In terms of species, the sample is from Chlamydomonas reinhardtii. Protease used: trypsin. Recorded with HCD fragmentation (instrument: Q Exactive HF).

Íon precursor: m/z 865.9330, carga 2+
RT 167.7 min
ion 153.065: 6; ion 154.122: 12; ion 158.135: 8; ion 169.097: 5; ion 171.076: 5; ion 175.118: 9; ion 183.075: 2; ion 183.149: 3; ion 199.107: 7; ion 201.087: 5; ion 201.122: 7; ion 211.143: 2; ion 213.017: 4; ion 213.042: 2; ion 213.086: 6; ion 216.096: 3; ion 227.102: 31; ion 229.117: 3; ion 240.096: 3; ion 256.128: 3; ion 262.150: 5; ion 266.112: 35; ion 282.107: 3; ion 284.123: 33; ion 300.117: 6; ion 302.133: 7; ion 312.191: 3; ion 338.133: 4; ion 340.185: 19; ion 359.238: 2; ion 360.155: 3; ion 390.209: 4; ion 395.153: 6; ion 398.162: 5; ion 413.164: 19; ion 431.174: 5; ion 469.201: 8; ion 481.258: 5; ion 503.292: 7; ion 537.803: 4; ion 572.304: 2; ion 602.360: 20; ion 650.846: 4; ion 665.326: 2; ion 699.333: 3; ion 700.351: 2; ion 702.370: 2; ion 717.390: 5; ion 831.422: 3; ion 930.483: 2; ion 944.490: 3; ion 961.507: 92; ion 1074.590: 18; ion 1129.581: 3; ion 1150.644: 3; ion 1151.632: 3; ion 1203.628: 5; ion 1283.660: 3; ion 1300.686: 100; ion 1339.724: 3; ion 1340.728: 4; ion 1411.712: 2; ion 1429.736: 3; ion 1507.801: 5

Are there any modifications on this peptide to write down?
Yes. Mods: acetylation on the N-terminus.

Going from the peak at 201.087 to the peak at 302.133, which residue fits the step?
Spacing 101.046 -> threonine (T), residue mass 101.048.

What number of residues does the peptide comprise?
Length: 15 residues.

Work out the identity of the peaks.
- 175.118: y1 +R
- 262.150: y2 +S
- 390.209: y3 +Q
- 503.292: y4 +L
- 602.360: y5 +V
- 717.390: y6 +D
- 961.507: y8 +PF
- 481.258: y8^2
- 1074.590: y9 +L
- 537.803: y9^2
- 1203.628: y10 +E
- 1300.686: y11 +P
- 650.846: y11^2
- 1429.736: y12 +E
- 201.087: b2 +(ac)-AS
- 302.133: b3 +T
- 431.174: b4 +E
- 700.351: y6-NH3
- 944.490: y8-NH3
- 1283.660: y11-NH3
- 1411.712: y12-H2O
- 183.075: b2-H2O
- 284.123: b3-H2O
- 413.164: b4-H2O
- 183.149: internal LP-CO
- 199.107: internal EP-CO
- 211.143: internal LP
- 216.096: internal QS
- 227.102: internal EP
- 340.185: internal PEL
- 360.155: internal PFD
- 572.304: internal PFDVL
- 699.333: internal PELPFD

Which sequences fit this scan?
(ac)-ASTEPELPFDVLQSR (high)

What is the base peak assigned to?
Ion: y11. m/z: 1300.686. Corresponds to the last 11 residues (PELPFDVLQSR), charge 1+.

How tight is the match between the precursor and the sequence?
The computed m/z is 865.9334; the error is therefore -0.5 ppm.

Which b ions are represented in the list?
b2, b3 and b4.

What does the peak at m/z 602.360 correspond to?
m/z 602.360 is y5: the last 5 residues (VLQSR), charge 1+.